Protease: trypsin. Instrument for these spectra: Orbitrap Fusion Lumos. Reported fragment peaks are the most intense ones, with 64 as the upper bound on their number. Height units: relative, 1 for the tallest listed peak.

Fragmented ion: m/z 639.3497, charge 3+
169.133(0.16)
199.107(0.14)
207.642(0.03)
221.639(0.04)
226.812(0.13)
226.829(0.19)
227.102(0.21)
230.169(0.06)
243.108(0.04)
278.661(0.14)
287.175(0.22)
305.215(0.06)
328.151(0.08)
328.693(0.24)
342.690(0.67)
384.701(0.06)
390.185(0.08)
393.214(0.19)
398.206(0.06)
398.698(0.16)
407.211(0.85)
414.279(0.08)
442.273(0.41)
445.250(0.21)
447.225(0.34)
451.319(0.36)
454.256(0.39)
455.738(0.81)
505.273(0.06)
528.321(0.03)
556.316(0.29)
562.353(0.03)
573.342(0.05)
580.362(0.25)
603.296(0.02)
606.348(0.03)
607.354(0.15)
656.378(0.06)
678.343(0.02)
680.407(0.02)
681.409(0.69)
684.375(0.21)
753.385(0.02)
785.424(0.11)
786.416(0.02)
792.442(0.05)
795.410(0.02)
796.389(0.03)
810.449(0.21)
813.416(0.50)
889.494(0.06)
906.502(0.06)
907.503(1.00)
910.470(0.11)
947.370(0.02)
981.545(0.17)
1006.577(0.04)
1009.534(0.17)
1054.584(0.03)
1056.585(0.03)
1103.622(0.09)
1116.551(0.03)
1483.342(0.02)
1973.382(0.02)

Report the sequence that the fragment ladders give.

Neutral precursor mass: 1915.027 Da, from m/z 639.3497 at charge 3+.

y ladder, starting at 19.018 for water plus a proton, read from the C-terminus:
y1 451.319: +432.301 = K(+304.21)
y2 580.362: +129.043 = E
y3 681.409: +101.047 = T
y4 810.449: +129.040 = E
y5 907.503: +97.054 = P
y6 1006.577: +99.074 = V
y7 1103.622: +97.045 = P
Subtracting the last y ion from MH+: 812.41 = a gap that this step does not resolve

Starting from a proton (1.007), the b series reads from the N-terminus:
b1 442.273: +441.266 = H with the terminal +304.21
b2 556.316: +114.043 = N
b3 684.375: +128.059 = Q
b4 813.416: +129.041 = E
b5 910.470: +97.054 = P
b6 1009.534: +99.064 = V

The matching peptide is (+304.21)-HNQEPVPETEK(+304.21); 1915.030 Da is its calculated mass.

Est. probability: 0.99
Assignments: int EP-CO 199.107; b1(2+) 221.639; int EP 227.102; int NQ 243.108; b2(2+) 278.661; intact tag 305.215; int PET 328.151; b3(2+) 342.690; b4-H2O(2+) 398.206; b4-NH3(2+) 398.698; b4(2+) 407.211; a1 414.279; b1 442.273; y5-H2O(2+) 445.250; b5-NH3(2+) 447.225; y1 451.319; y5(2+) 454.256; b5(2+) 455.738; b6(2+) 505.273; a2 528.321; b2 556.316; y2-H2O 562.353; y2 580.362; a3 656.378; y3 681.409; b3 684.375; a4 785.424; y4-H2O 792.442; b4-H2O 795.410; b4-NH3 796.389; y4 810.449; b4 813.416; y5-H2O 889.494; y5 907.503; b5 910.470; a6 981.545; y6 1006.577; b6 1009.534; y7 1103.622